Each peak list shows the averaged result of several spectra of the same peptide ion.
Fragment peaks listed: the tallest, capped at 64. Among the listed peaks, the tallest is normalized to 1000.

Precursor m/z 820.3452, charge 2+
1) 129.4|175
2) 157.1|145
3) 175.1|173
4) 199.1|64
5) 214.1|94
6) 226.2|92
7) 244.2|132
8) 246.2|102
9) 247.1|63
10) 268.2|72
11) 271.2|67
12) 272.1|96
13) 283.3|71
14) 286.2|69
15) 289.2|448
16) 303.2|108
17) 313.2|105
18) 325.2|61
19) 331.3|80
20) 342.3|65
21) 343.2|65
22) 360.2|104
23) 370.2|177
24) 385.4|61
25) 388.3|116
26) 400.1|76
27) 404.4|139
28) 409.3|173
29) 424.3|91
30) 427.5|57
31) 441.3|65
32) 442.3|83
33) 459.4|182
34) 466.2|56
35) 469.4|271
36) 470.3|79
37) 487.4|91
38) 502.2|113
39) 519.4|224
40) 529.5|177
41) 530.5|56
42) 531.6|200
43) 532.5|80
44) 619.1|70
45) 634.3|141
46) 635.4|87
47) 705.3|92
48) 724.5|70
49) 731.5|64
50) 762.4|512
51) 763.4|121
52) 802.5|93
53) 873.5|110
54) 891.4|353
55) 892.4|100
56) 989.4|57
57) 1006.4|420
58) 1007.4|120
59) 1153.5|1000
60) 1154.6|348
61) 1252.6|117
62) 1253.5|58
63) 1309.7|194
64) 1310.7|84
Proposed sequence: VGSSGVFDEGADDDNR
Probability: 0.99
Modifications: none | Monoisotopic mass: 1638.6758 Da | Bonds covered: 13 of 15 | Order taken from the database: V1-G2, A11-D12
Peak labels:
157.1 b2+
175.1 y1+
226.2 b3-H2O+
244.2 b3+
271.2 y2-H2O+
272.1 y2-NH3+
289.2 y2+
303.2 a4+
313.2 b4-H2O+
331.3 b4+
360.2 a5+
370.2 b5-H2O+
388.3 b5+
404.4 y3+
459.4 a6+
469.4 b6-H2O+
487.4 b6+
502.2 y4-NH3+
519.4 y4+
634.3 y5+ or b7+
705.3 y6+
731.5 b8-H2O+
762.4 y7+
763.4 y7+ isotope
873.5 y8-H2O+
891.4 y8+
892.4 y8+ isotope
989.4 y9-NH3+
1006.4 y9+
1007.4 y9+ isotope
1153.5 y10+
1154.6 y10+ isotope
1252.6 y11+
1253.5 y11+ isotope
1309.7 y12+
1310.7 y12+ isotope

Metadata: The sample originates from Zea mays. Ions fragmented via HCD. Low-resolution MS/MS; allow 0.5 m/z on fragment masses.